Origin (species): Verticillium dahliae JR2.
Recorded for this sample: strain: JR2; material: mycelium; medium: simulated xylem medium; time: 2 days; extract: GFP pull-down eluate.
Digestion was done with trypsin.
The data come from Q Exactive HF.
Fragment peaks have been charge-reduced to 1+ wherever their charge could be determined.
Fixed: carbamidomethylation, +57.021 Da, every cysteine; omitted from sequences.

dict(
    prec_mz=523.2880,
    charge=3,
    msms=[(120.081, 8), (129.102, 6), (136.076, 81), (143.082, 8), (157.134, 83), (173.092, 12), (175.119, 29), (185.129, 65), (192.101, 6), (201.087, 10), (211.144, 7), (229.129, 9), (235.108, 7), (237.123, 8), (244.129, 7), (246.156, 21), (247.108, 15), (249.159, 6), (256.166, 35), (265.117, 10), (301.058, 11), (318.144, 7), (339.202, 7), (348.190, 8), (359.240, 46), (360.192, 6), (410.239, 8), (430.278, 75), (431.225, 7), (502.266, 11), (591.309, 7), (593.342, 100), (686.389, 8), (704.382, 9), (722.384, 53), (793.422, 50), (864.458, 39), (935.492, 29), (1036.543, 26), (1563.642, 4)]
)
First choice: ALALYTAAAEYALAR (99%)
Molecular formula: C72H114N18O21; Intensity explained: 88%; Bond coverage: 12 of 14; Protein: Phosphoribosylaminoimidazole-succinocarboxamide synthase (BJF96_g3707, A0A2J8C7T3); Species: Verticillium dahliae; Neutral mass: 1566.842 Da; Termini: one end was not made by the enzyme; Residues whose order the peaks leave open: A1-L2, L4-Y5
Fragment matches:
ion	m/z
Imm-Y	136.076
internal AA	143.082
a2	157.134
internal TA	173.092
y1	175.119
b2	185.129
internal AE	201.087
y2-17	229.129
internal YA	235.108
internal YT-28	237.123
internal TAA	244.129
y2	246.156
internal YT-18	247.108
b3	256.166
internal YT	265.117
internal ALY	348.190
y3	359.240
y4	430.278
y5	593.342
b7-18	686.389
y6	722.384
y7	793.422
y8	864.458
y9	935.492
y10	1036.543